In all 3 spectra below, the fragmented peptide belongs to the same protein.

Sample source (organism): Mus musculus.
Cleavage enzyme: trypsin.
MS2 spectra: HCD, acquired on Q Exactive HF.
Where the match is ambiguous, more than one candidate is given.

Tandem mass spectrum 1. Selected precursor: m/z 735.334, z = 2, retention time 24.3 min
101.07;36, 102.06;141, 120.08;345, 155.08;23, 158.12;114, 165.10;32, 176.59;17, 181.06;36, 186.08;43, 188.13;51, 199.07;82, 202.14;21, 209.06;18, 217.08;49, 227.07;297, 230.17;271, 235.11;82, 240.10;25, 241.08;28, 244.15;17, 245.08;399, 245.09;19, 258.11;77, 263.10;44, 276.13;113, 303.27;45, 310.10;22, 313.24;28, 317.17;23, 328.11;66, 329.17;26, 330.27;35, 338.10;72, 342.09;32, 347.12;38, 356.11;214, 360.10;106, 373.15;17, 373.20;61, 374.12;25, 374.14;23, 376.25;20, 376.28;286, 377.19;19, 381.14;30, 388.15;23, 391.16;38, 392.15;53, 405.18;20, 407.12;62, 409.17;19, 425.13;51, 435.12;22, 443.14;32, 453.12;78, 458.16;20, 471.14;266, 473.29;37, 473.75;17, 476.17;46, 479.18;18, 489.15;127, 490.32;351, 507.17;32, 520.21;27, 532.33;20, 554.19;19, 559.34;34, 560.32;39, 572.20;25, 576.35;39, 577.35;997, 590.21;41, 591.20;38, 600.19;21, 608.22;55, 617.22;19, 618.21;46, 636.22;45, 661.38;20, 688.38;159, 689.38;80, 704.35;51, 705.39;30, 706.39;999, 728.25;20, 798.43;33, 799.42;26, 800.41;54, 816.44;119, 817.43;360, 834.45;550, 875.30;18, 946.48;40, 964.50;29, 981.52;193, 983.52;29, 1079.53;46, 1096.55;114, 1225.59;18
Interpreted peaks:
* 376.28 = y1 +K[+229.1629]
* 490.32 = y2 +N
* 577.35 = y3 +S
* 706.39 = y4 +E
* 834.45 = y5 +Q
* 981.52 = y6 +F
* 1096.55 = y7 +D
* 1225.59 = y8 +E
* 245.08 = b2 +ED
* 374.12 = b3 +E
* 489.15 = b4 +D
* 636.22 = b5 +F
* 473.29 = y2-NH3
* 559.34 = y3-H2O
* 560.32 = y3-NH3
* 688.38 = y4-H2O
* 816.44 = y5-H2O
* 817.43 = y5-NH3
* 964.50 = y6-NH3
* 1079.53 = y7-NH3
* 227.07 = b2-H2O
* 356.11 = b3-H2O
* 471.14 = b4-H2O
* 618.21 = b5-H2O
* 875.30 = b7-H2O
* 102.06 = a1
* 217.08 = a2
* 608.22 = a5
* 235.11 = internal DF-CO
* 240.10 = internal QE-H2O
* 258.11 = internal QE
* 263.10 = internal DF
* 276.13 = internal FQ
* 342.09 = internal DED-H2O
* 360.10 = internal DED
* 391.16 = internal DFQ
* 392.15 = internal EDF
* 405.18 = internal FQE
* 507.17 = internal DEDF
* 520.21 = internal EDFQ
* 101.07 = imm. Q
* 120.08 = imm. F
* 230.17 = whole tag
Top candidate: EDEDFQESNK[+229.1629] 99%

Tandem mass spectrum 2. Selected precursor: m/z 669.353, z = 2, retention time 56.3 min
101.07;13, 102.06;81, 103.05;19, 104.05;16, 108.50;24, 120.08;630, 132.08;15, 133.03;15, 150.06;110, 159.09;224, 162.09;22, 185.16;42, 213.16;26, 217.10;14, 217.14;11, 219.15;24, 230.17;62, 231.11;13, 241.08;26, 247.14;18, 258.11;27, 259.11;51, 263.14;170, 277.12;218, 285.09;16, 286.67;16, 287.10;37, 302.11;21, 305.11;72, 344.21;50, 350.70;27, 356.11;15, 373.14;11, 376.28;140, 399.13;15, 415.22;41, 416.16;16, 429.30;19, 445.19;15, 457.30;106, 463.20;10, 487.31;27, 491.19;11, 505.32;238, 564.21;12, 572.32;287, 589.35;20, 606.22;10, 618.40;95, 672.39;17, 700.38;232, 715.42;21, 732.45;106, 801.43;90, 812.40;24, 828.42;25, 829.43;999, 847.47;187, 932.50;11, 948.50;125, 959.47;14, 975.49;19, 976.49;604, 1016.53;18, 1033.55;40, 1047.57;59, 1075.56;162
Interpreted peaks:
* 150.06 = y1 +M
* 263.14 = y2 +L
* 344.21 = b1 +[+229.1629]-N
* 457.30 = b2 +I
* 572.32 = b3 +D
* 700.38 = b4 +Q
* 829.43 = b5 +E
* 976.49 = b6 +F
* 1075.56 = b7 +V
* 812.40 = b5-NH3
* 959.47 = b6-NH3
* 429.30 = a2
* 672.39 = a4
* 801.43 = a5
* 948.50 = a6
* 1047.57 = a7
* 185.16 = internal VL-CO
* 213.16 = internal VL
* 219.15 = internal FV-CO
* 247.14 = internal FV
* 258.11 = internal QE
* 259.11 = internal EF-H2O
* 277.12 = internal EF
* 373.14 = internal DQE
* 101.07 = imm. Q
* 102.06 = imm. E
* 104.05 = imm. M
* 120.08 = imm. F
* 230.17 = whole tag
Top candidate: [+229.1629]-NIDQEFVLM 99%

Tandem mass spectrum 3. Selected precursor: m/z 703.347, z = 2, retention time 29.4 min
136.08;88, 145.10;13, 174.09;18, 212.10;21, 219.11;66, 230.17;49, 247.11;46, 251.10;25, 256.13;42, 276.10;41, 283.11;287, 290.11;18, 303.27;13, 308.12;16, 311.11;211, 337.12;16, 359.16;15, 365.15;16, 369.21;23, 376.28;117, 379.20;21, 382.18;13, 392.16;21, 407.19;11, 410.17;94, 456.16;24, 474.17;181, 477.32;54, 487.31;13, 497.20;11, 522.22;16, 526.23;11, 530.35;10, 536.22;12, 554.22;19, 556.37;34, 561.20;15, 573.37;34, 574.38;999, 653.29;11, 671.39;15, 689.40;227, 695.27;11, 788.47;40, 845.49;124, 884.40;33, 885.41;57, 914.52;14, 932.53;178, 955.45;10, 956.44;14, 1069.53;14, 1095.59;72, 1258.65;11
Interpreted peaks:
* 376.28 = y1 +K[+229.1629]
* 477.32 = y2 +T
* 574.38 = y3 +P
* 689.40 = y4 +D
* 788.47 = y5 +V
* 845.49 = y6 +G
* 932.53 = y7 +S
* 1095.59 = y8 +Y
* 1258.65 = y9 +Y
* 311.11 = b2 +M[+15.9949]Y
* 474.17 = b3 +Y
* 561.20 = b4 +S
* 556.37 = y3-H2O
* 671.39 = y4-H2O
* 914.52 = y7-H2O
* 247.11 = b2-CH4SO
* 410.17 = b3-CH4SO
* 456.16 = b3-H2O
* 497.20 = b4-CH4SO
* 554.22 = b5-CH4SO
* 653.29 = b6-CH4SO
* 283.11 = a2
* 251.10 = internal YS
* 290.11 = internal YSG-H2O
* 308.12 = internal YSG
* 359.16 = internal SGVD
* 407.19 = internal YSGV
* 136.08 = imm. Y
* 230.17 = whole tag
Top candidate: M[+15.9949]YYSGVDPTK[+229.1629] 99%

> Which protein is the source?
Ceruloplasmin (Cp, Q61147).

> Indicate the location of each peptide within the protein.
NIDQEFVLM (211-219), MYYSGVDPTK (533-542), EDEDFQESNK (605-614).

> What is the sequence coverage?
Covered residues: 29/1061 (3%).